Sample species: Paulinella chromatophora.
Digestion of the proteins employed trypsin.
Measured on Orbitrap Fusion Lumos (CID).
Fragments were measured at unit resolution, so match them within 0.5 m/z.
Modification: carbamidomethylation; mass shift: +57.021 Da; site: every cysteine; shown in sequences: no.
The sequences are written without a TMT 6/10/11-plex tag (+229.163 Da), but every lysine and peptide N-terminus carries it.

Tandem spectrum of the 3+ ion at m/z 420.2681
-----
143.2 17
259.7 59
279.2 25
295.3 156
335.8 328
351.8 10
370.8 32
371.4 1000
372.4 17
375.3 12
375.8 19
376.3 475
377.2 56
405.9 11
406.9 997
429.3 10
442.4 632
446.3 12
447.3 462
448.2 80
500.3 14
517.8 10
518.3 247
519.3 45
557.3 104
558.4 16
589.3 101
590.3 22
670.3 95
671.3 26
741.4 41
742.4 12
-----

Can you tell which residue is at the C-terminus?
K, lysine.

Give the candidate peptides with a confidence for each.
AANALAAAK (99%)

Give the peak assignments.
y1 (376.3), y2 (447.3), y3 (518.3), y3++ (259.7), y4 (589.3), y4++ (295.3), b4 (557.3), b4++ (279.2), b5 (670.3), b5++ (335.8), b6 (741.4), b6++ (371.4), b7++ (406.9), b8++ (442.4), y1 M+1 (377.2), y2 M+1 (448.2), y3 M+1 (519.3), b4 M+1 (558.4), y4 M+1 (590.3), b5 M+1 (671.3), b6 M+1 (742.4)

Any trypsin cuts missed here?
None.